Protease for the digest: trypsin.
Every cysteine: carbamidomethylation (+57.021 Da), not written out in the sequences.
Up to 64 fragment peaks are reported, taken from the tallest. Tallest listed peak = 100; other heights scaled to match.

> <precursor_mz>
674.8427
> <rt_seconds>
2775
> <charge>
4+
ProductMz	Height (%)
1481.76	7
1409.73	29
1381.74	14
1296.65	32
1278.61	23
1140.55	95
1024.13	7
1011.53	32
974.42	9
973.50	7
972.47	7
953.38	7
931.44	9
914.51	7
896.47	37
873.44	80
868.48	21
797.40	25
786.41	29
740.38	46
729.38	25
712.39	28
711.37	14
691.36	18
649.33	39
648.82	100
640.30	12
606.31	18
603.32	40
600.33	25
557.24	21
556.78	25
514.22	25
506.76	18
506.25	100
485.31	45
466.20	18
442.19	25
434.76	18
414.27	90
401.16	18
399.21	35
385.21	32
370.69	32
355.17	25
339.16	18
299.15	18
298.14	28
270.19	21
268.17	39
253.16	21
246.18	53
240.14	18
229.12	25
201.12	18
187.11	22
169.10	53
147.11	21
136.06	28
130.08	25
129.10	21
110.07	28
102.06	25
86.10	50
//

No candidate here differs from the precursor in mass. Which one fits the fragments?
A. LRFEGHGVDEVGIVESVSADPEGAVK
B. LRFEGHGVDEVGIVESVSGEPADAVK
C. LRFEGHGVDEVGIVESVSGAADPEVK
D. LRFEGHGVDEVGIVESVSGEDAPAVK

Answer: D

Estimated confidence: almost certain, 99%
Fragment annotation:
m/z 506.25: b9++
m/z 648.82: b12++
m/z 1140.55: b10+
m/z 414.27: y4+
m/z 873.44: y9+
m/z 169.10: int(AP)
m/z 246.18: y2+
m/z 86.10: L/I immonium
m/z 740.38: b6+
m/z 485.31: y5+
m/z 603.32: b5+
m/z 268.17: int(PAV)
m/z 649.33: b12++ isotope
m/z 896.47: b8+
m/z 399.21: b7++
m/z 370.69: b6++
m/z 1011.53: b9+
m/z 1296.65: b12+
m/z 1409.73: b13+
m/z 786.41: y8+
m/z 110.07: H immonium
m/z 712.39: a6+
m/z 102.06: E immonium
m/z 130.08: y1-NH3+
m/z 355.17: int(DAPA)
m/z 600.33: y6+
m/z 729.38: y7+
m/z 797.40: b7+
m/z 1278.61: b12-H2O+
m/z 187.11: int(SV)
m/z 253.16: b2-NH3+
m/z 129.10: y1-H2O+
m/z 147.11: y1+
m/z 270.19: b2+
m/z 868.48: a8+
m/z 240.14: int(APA)
m/z 711.37: y7-H2O+
m/z 1381.74: a13+
m/z 640.30: b12-NH3++
m/z 972.47: y10+